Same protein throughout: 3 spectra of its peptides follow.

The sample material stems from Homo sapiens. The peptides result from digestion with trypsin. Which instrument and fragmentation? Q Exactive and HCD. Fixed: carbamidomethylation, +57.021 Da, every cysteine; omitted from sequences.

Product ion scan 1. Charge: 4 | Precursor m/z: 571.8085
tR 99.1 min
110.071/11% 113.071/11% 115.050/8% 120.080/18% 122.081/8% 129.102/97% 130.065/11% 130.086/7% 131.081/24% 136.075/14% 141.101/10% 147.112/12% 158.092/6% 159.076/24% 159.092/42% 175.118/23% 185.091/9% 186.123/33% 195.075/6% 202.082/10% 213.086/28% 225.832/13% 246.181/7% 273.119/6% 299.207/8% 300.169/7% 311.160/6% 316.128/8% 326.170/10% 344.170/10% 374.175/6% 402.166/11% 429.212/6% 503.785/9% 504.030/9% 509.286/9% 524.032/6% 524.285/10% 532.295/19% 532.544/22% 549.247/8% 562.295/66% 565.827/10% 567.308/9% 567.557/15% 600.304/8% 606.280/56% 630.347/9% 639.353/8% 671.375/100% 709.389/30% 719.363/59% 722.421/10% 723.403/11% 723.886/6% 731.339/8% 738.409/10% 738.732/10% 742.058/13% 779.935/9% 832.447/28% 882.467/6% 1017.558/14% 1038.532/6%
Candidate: ASNPDLKLWEIGKIIGGMWR
Posterior probability: 99%
Peak identities: 115.050 int. GG | 131.081 a2 | 158.092 y1-NH3 | 159.076 b2 | 159.092 imm(W) | 175.118 y1 | 185.091 int. PD-CO | 186.123 int. GK | 202.082 int. SN | 213.086 int. PD | 273.119 b3 | 299.207 int. IGK | 300.169 int. LW | 316.128 int. WE | 326.170 int. PDL | 344.170 y2-NH3 | 429.212 int. LWE | 503.785 y17^4 | 509.286 y9^2 | 532.295 y18^4 | 532.544 y18^4 M+1 | 565.827 y10^2 | 567.308 p-H2O^4 | 567.557 p-NH3^4 | 606.280 y5 | 630.347 y11^2 | 671.375 y17^3 | 709.389 y18^3 | 719.363 y6 | 779.935 y13^2 | 832.447 y7 | 1017.558 y9

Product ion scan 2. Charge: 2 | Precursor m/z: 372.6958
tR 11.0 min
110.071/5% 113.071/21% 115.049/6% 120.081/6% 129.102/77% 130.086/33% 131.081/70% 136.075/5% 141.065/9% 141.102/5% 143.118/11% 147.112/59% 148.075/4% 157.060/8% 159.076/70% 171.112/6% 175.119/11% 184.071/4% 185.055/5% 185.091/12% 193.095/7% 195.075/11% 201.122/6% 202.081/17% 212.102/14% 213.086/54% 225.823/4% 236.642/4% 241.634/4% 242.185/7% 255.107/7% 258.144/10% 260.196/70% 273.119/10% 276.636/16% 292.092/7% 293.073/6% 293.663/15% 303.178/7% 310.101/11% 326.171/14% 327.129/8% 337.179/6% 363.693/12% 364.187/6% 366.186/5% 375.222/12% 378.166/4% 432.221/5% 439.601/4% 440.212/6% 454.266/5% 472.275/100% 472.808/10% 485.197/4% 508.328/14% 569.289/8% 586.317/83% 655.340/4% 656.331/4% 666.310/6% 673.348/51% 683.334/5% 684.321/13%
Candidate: ASNPDLK
Posterior probability: 99%
Peak identities: 129.102 y1-H2O | 130.086 y1-NH3 | 131.081 a2 | 141.065 b2-H2O | 147.112 y1 | 159.076 b2 | 184.071 int. SN-H2O | 185.091 int. PD-CO | 202.081 int. SN | 212.102 int. NP | 213.086 int. PD | 236.642 y4^2 | 242.185 y2-H2O | 255.107 b3-H2O | 260.196 y2 | 273.119 b3 | 293.663 y5^2 | 326.171 int. PDL | 327.129 int. NPD | 337.179 y6^2 | 363.693 p-H2O^2 | 364.187 p-NH3^2 | 375.222 y3 | 440.212 int. NPDL | 454.266 y4-H2O | 472.275 y4 | 485.197 b5 | 569.289 y5-NH3 | 586.317 y5 | 655.340 y6-H2O | 673.348 y6

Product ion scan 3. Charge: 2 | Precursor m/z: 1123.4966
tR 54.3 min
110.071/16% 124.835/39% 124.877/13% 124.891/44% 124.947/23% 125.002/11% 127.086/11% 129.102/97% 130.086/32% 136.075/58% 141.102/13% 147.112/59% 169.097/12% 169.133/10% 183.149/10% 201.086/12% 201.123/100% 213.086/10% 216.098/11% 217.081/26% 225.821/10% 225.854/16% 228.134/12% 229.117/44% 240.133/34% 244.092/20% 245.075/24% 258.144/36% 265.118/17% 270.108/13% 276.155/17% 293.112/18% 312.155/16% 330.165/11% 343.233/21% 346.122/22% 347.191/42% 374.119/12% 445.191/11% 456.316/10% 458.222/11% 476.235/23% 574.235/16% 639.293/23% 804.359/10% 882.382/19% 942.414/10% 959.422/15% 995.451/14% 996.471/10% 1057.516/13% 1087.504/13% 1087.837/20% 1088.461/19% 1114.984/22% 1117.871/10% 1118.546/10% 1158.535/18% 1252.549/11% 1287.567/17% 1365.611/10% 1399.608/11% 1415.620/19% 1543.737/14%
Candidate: DLTDEEKQEYLNEYEAEK
Posterior probability: 99%
Peak identities: 129.102 y1-H2O | 130.086 y1-NH3 | 136.075 imm(Y) | 147.112 y1 | 201.086 int. EA | 201.123 a2 | 216.098 int. NE-CO | 217.081 int. TD | 228.134 int. LN | 229.117 b2 | 244.092 int. NE | 245.075 int. DE | 258.144 y2-H2O | 265.118 int. EY-CO | 276.155 y2 | 293.112 int. EY | 312.155 b3-H2O | 330.165 b3 | 346.122 int. TDE | 347.191 y3 | 374.119 int. DEE | 445.191 b4 | 458.222 y4-H2O | 476.235 y4 | 574.235 b5 | 639.293 y5 | 804.359 b13^2 | 882.382 y7 | 942.414 b8-NH3 | 959.422 b8 | 995.451 y8 | 1088.461 b9 | 1114.984 p-NH3^2 | 1158.535 y9 | 1287.567 y10 | 1415.620 y11 | 1543.737 y12

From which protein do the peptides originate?
SWI/SNF-related matrix-associated actin-dependent regulator of chromatin subfamily E member 1 (SMARCE1, Q969G3).

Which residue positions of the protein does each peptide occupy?
ASNPDLK (86-92), ASNPDLKLWEIGKIIGGMWR (86-105), DLTDEEKQEYLNEYEAEK (106-123).

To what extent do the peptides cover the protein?
Of the 411 residues in the protein, the peptides cover 38, or 9%.